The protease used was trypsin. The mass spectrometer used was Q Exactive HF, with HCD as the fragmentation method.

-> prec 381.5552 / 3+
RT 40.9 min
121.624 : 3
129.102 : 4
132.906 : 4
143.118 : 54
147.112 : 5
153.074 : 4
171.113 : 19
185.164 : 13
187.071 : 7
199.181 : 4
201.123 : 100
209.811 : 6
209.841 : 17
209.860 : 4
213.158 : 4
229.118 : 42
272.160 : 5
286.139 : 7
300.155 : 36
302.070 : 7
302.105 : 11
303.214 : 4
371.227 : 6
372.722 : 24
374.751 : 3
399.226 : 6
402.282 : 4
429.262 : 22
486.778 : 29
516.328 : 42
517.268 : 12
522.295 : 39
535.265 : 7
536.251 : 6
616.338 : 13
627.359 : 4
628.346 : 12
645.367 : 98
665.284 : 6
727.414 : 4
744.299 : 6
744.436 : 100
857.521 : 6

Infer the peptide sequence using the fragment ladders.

With a charge of 3+, the precursor at m/z 381.5552 amounts to 1141.644 Da as a neutral molecule.

Beginning at water plus a proton (19.018), read the y ions from the C-terminus:
y1 147.112: +128.094 = K
y2 303.214: +156.102 = R
y3 402.282: +99.068 = V
y4 516.328: +114.046 = N
y5 645.367: +129.039 = E
y6 744.436: +99.069 = V
y7 857.521: +113.085 = L/I
Last y ion to MH+: 285.13 = a gap that could be E + R, or V + W

b series, read from the N-terminus, beginning at a proton (1.007):
b2 171.113: +170.106 = a gap that could be A + V, or G + L/I
b3 286.139: +115.026 = D
b4 399.226: +113.087 = L/I

So far the sequence reads <170.106>DLVENVRK, with masses in place of the unread parts. L stands for leucine or isoleucine, which have the same mass.

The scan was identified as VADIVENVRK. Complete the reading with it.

170.106 Da is VA, whose residues add up to 170.106.
Its calculated mass is 1141.646 Da, and the precursor gives 1141.644.

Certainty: 99%
Ions assigned:
744.436 → y6
201.123 → int. DI-CO
645.367 → y5
143.118 → a2
229.118 → int. DI
516.328 → y4
522.295 → y9++
300.155 → int. ADI
486.778 → y8++
372.722 → y6++
429.262 → y7++
171.113 → b2
185.164 → int. IV-CO
628.346 → y5-NH3
286.139 → b3
187.071 → int. AD
857.521 → y7
371.227 → a4
399.226 → b4
147.112 → y1
727.414 → y6-NH3
303.214 → y2
129.102 → y1-H2O
402.282 → y3
627.359 → y5-H2O
213.158 → int. IV